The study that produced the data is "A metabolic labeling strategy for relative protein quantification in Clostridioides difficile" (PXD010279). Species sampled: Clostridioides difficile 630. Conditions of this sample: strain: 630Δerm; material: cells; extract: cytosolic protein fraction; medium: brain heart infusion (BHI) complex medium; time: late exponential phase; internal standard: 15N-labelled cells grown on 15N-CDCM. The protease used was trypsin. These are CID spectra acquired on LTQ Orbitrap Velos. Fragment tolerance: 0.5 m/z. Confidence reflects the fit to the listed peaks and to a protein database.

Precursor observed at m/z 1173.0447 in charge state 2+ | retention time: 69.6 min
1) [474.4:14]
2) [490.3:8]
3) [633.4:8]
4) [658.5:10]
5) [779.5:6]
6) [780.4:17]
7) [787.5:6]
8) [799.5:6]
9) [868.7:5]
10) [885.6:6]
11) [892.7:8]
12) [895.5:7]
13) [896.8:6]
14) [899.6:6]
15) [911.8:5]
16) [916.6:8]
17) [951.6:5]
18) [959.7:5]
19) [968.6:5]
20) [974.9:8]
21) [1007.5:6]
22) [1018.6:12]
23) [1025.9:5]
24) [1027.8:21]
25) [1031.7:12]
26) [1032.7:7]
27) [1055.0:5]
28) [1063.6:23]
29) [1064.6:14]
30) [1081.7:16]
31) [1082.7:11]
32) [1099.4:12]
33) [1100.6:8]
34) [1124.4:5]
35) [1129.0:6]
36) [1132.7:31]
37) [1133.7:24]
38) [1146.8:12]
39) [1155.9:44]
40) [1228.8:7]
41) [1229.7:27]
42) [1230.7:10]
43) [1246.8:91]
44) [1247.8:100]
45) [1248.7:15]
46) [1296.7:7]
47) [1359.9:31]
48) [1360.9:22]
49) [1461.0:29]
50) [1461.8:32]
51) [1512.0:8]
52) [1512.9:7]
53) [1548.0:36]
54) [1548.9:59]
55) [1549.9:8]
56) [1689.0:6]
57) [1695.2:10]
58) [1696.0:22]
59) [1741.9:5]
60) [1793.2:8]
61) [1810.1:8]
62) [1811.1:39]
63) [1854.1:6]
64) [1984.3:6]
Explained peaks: 474.4 is y4 | 658.5 is y6 +AL | 787.5 is y7 +E | 916.6 is y8 +E | 1031.7 is y9 +D | 1132.7 is y10 +T | 1246.8 is y11 +N | 1359.9 is y12 +I | 1461.0 is y13 +T | 1548.0 is y14 +S | 1695.2 is y15 +F | 1810.1 is y16 +D | 885.6 is b8 | 899.6 is y8-NH3 | 1228.8 is y11-H2O | 1229.7 is y11-NH3 | 974.9 is y18-H2O 2+ | 633.4 is b6-H2O | 780.4 is b7-H2O | 968.6 is b9-H2O | 1081.7 is b10-H2O | 1296.7 is b12-H2O | 1741.9 is b16-NH3 | 1854.1 is b17-H2O | 1032.7 is y9 isotope | 1082.7 is b10-H2O isotope | 1133.7 is y10 isotope | 1230.7 is y11-NH3 isotope | 1360.9 is y12 isotope | 1461.8 is y13 isotope
ID: EYSGVDFSTINTDEEALEVAR (99%)
Modified residues: none | Elemental formula: C100H153N25O40 | Theoretical neutral mass: 2344.0707 Da | Precursor error: +1.8 ppm | Intensity explained: 50% | Backbone bonds with an ion: 12 of 20 | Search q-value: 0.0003 | From protein: Lysine--tRNA ligase (lysS, Q181F2) | Organism: Clostridioides difficile | Residues whose order the peaks leave open: E1-V5, A16-L17, E18-R21